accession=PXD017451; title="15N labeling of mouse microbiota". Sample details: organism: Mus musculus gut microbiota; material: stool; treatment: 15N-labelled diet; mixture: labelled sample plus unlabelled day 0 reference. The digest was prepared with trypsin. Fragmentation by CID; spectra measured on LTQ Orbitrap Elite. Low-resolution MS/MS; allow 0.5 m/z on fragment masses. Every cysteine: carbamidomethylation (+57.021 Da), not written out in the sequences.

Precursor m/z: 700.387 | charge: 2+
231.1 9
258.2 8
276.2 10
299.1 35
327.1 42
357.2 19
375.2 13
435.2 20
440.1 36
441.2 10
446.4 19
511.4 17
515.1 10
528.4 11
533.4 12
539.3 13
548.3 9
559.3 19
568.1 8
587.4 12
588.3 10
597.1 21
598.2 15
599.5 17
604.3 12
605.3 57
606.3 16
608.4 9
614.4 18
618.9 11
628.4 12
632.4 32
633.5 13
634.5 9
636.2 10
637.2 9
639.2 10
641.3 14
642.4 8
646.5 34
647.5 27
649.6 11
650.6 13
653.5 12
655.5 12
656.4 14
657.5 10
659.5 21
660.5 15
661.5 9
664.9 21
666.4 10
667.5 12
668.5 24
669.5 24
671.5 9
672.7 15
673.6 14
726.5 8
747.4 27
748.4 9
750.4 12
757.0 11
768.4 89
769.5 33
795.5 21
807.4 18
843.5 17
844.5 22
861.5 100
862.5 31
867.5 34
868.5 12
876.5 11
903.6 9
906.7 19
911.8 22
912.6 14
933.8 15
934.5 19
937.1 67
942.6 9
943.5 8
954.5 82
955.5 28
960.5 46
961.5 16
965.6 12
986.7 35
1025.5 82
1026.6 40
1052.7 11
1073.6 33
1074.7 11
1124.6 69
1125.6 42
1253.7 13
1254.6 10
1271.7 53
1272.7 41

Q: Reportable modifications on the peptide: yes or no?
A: None to report.

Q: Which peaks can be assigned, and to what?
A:
- b2-H2O, 258.2
- b2, 276.2
- b3-H2O, 357.2
- b3, 375.2
- y5, 435.2
- b4, 446.4
- b5, 533.4
- y6, 548.3
- y7-H2O, 587.4
- a6, 604.3
- y7, 605.3
- y7 13C, 606.3
- b6-H2O, 614.4
- b6, 632.4
- b6 13C, 633.5
- y8-H2O, 750.4
- y8, 768.4
- y8 13C, 769.5
- b7, 795.5
- y9, 867.5
- y9 13C, 868.5
- y10, 954.5
- y10 13C, 955.5
- b9, 965.6
- y11, 1025.5
- y11 13C, 1026.6
- y12, 1124.6
- y12 13C, 1125.6
- b13, 1253.7
- y13, 1271.7
- y13 13C, 1272.7

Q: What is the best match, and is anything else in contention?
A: KFVASVYGLSGSGK, 99%

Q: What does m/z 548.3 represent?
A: That peak, m/z 548.3, is y6: the last 6 residues (LSGSGK), charge 1+.